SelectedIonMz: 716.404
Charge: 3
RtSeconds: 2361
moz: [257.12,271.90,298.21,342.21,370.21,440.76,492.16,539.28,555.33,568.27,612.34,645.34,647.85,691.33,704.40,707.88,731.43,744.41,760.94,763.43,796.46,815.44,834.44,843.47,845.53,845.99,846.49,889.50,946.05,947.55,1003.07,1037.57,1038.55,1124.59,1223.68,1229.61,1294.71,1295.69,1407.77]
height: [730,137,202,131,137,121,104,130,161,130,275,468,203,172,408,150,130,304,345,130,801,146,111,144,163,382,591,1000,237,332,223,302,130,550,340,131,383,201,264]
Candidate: AANLSVAIIAVSGHVVPEMLR
Assignment confidence: 0.99
PTMs: none | Elemental formula: C95H163N27O27S
Labelled peaks: b(3) at 257.12 | int. AII at 298.21 | a(4) at 342.21 | b(4) at 370.21 | b(6)-NH3 at 539.28 | y(11) 2+ at 612.34 | y(5) at 645.34 | y(12) 2+ at 647.85 | y(13) 2+ at 704.40 | y(6) at 744.41 | y(14) 2+ at 760.94 | y(15) 2+ at 796.46 | y(7) at 843.47 | y(16) 2+ at 845.99 | y(16) 2+ isotope at 846.49 | y(17) 2+ at 889.50 | y(18) 2+ at 946.05 | y(19) 2+ at 1003.07 | y(9) at 1037.57 | y(10) at 1124.59 | y(11) at 1223.68 | y(12) at 1294.71 | y(13) at 1407.77

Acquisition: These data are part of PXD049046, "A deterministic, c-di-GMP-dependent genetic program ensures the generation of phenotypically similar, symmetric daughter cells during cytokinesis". The sample originates from Myxococcus xanthus. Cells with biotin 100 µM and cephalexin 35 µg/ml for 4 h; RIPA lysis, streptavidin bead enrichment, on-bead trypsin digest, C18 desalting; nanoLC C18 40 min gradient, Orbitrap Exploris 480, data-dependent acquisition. The sample: material: cells; treatment: biotin 100 µM and cephalexin 35 µg/ml; time: 4 h; medium: 1% CTT liquid medium; extract: streptavidin enrichment of biotinylated proteins, on-bead tryptic digest. Proteins were subjected to digestion with trypsin. Acquisition details: instrument Orbitrap Exploris 480, fragmentation HCD.